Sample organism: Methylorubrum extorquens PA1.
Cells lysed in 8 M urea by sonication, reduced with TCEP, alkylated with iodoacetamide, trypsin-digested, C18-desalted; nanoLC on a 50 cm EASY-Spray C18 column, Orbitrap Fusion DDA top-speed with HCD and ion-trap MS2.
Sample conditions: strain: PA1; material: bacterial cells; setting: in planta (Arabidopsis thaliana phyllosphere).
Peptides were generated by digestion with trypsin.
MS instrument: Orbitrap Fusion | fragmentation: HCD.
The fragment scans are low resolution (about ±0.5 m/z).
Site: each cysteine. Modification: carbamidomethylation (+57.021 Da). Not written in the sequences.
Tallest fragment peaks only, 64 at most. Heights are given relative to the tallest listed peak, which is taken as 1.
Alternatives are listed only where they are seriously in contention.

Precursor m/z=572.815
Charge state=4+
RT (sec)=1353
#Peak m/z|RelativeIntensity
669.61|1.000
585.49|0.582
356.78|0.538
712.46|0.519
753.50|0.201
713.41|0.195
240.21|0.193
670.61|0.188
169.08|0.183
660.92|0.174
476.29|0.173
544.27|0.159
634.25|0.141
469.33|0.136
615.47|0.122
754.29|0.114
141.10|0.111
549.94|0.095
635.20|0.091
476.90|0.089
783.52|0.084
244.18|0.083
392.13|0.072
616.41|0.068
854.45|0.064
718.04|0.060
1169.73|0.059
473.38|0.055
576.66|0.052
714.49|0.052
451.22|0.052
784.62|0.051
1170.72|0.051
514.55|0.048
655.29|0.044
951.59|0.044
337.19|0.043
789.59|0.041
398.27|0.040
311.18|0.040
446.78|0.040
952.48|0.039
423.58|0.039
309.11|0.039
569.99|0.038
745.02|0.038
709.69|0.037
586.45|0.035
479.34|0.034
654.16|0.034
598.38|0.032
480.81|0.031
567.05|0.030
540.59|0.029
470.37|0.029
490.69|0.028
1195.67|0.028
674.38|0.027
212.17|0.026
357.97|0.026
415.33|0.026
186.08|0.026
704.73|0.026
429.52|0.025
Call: KKLEQQGSAGAAPAPAAPAASAAPK
Estimated confidence: high
Formula: C99H166N30O32; Calculated mass: 2287.2284 Da; Matched intensity: 66%; Cleavages seen: 11 of 24; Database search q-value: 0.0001; Protein match: Invasion-associated locus B family protein (BK022_24090, A0A1S1P127); Protein positions: 243-267; Protein's organism: Methylorubrum extorquens; Residues the ladder does not order: K1-A11, S21-A23, P24-K25
Fragment annotation:
| m/z | ion |
|---|---|
| 240.21 | b2-NH3 |
| 244.18 | y2 |
| 356.78 | y8²⁺ |
| 473.38 | y5 |
| 476.29 | y11²⁺ |
| 544.27 | y6 |
| 549.94 | b11²⁺ |
| 585.49 | b12²⁺ |
| 598.38 | y7-NH3 |
| 615.47 | y7 |
| 634.25 | b13²⁺ |
| 669.61 | b14²⁺ |
| 712.46 | y8 |
| 713.41 | y8 isotope |
| 718.04 | b15²⁺ |
| 753.50 | b16²⁺ |
| 783.52 | y9 |
| 784.62 | y9 isotope |
| 854.45 | y10 |
| 951.59 | y11 |
| 1169.73 | b12 |
| 1170.72 | b12 isotope |